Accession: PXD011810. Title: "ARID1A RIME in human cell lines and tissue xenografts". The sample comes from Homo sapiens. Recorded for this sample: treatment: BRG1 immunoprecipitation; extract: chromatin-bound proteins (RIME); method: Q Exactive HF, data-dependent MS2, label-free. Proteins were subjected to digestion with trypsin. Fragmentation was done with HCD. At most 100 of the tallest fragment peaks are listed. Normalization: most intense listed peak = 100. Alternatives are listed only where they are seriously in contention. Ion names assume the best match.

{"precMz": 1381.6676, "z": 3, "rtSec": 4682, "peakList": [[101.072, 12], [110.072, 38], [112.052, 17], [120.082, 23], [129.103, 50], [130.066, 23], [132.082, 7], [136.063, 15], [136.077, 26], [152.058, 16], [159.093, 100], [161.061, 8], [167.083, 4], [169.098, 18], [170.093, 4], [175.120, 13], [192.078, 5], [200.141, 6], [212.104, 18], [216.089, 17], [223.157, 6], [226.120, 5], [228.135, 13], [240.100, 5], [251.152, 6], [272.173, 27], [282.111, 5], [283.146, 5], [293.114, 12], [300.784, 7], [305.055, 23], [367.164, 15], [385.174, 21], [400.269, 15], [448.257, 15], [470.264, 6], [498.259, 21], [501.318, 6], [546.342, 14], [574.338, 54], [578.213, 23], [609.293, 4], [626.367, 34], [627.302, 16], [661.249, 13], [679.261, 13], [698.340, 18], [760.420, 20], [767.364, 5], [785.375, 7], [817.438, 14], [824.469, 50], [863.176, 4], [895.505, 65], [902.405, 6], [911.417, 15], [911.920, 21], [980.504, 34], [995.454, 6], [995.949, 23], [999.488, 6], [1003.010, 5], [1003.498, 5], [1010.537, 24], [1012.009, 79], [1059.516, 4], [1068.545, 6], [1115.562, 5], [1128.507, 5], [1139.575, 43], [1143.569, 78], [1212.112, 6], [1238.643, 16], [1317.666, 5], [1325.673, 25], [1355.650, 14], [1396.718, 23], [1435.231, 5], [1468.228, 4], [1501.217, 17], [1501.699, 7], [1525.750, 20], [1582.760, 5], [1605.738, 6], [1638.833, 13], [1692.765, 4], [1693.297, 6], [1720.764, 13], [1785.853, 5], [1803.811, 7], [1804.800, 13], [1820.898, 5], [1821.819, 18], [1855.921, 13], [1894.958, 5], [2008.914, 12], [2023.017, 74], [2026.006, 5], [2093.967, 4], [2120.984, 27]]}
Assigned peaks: 175.120 is y1 +R | 272.173 is y2 +P | 400.269 is y3 +K | 626.367 is y5 +PE | 824.469 is y7 +PT | 895.505 is y8 +A | 448.257 is y8^2 | 1010.537 is y9 +D | 1139.575 is y10 +E | 1238.643 is y11 +V | 1325.673 is y12 +S | 1396.718 is y13 +A | 1525.750 is y14 +E | 1638.833 is y15 +I | 2023.017 is y19 | 1012.009 is y19^2 | 1068.545 is y20^2 +I | 1212.112 is y22^2 +TW | 574.338 is b5 | 760.420 is b6 +W | 817.438 is b7 +G | 980.504 is b8 +Y | 1143.569 is b9 +Y | 1355.650 is b11 +PD | 1605.738 is b13 +SY | 1720.764 is b14 +D | 1821.819 is b15 +T | 911.417 is b15^2 | 2120.984 is b17 +WI | 1003.010 is y19-18^2 | 1003.498 is y19-17^2 | 1803.811 is b15-18 | 1804.800 is b15-17 | 902.405 is b15-18^2 | 995.454 is b16-18^2 | 995.949 is b16-17^2 | 546.342 is a5 | 169.098 is int(PA) | 223.157 is int(LH-28) | 251.152 is int(LH) | 385.174 is int(PASE) | 498.259 is int(PASEI) | 578.213 is int(PDSYD) | 627.302 is int(PASEIE) | 679.261 is int(PDSYDT) | 101.072 is Imm-Q | 110.072 is Imm-H | 136.077 is Imm-Y | 159.093 is Imm-W | 911.920 is b15^2 M+1
Ranked matches: {"[Gln->pyro-Glu]-QVLLHWGYYPDSYDTWIPASEIEASVEDAPTPEKPR": "near certain, 99%"}
Explained intensity: 72%
Backbone bonds with an ion: 24 of 35
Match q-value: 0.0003
Source protein: SWI/SNF complex subunit SMARCC2 (SMARCC2, Q8TAQ2)
Location: 200-235
Protein's organism: Homo sapiens
Observed mass: 4141.981 Da
Order taken from the database: Q1-H5, P10-D11, S12-Y13, P18-E21, P30-T31, P32-E33